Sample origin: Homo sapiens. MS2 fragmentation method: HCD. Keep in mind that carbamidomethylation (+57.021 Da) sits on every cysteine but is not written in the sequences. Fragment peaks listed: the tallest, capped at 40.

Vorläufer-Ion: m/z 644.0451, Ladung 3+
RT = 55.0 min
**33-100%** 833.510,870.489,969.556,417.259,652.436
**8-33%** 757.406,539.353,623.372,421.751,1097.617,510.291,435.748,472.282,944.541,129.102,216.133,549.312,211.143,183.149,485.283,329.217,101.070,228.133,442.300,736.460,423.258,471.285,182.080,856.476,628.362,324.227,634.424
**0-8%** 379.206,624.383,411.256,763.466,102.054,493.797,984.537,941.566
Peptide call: KKELEEIVQPIISKLY [high]
Modified residues: none
Error: -2.7 ppm
Matched intensity: 90%
Protein's organism: Homo sapiens
Measured neutral mass: 1929.113 Da
Order not shown by the fragments: E3-E5, K14-L15
Peak annotations: {"833.510": "y7", "870.489": "b7", "969.556": "b8", "417.259": "y7++", "652.436": "int. PIISKL", "757.406": "b6", "539.353": "int. PIISK", "623.372": "y5", "1097.617": "b9", "510.291": "y4", "435.748": "b7++", "472.282": "y8-H2O++", "944.541": "y8-NH3", "129.102": "b2++", "216.133": "int. SK", "549.312": "b9++", "211.143": "int. PI", "183.149": "int. PI-CO", "485.283": "b8++", "329.217": "int. ISK", "101.070": "imm. Q", "228.133": "int. VQ", "442.300": "int. IISK", "736.460": "y6", "423.258": "y3", "182.080": "y1", "628.362": "b5", "324.227": "int. PII", "379.206": "b6++", "411.256": "int. PIIS", "102.054": "imm. E", "941.566": "a8"}